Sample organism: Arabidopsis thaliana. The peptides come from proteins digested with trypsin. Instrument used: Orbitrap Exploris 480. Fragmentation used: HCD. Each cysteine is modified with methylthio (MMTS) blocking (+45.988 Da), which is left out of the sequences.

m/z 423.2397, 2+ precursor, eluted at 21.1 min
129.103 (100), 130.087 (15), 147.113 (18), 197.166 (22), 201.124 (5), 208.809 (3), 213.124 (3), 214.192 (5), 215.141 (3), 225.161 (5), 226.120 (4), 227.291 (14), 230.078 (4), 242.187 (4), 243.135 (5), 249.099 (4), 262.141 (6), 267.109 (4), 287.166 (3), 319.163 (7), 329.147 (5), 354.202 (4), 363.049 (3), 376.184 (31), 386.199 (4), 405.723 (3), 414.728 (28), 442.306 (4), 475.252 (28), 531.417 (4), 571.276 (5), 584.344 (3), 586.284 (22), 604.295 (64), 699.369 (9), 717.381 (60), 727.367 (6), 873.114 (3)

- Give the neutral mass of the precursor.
  A neutral mass of 844.465 Da follows from (m/z − 1.00728) × 2.

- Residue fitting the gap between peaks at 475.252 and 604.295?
  Here the gap is 129.043, a match for glutamate (E) with its residue mass of 129.043.

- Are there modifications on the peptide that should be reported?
  No reportable modification.

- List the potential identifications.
  KIEVGGDK [confident]

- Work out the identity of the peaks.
  129.103 → y1-H2O
604.295 → y6
717.381 → y7
376.184 → y4
475.252 → y5
414.728 → precursor-NH3(2+)
586.284 → y6-H2O
147.113 → y1
130.087 → y1-NH3
699.369 → b7
319.163 → y3
262.141 → y2
214.192 → a2
329.147 → int. VGGD
225.161 → b2-NH3
243.135 → int. IE
242.187 → b2
354.202 → b3-NH3
230.078 → int. GGD
584.344 → b6
215.141 → int. IE-CO

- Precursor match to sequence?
  Computed m/z 423.2400, giving -0.7 ppm error.

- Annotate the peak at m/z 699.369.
  The peak at m/z 699.369 is the ion b7, which here means the first 7 residues (KIEVGGD), charge 1+.

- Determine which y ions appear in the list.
  y1, y2, y3, y4, y5, y6 and y7.

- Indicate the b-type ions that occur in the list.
  b2, b6 and b7.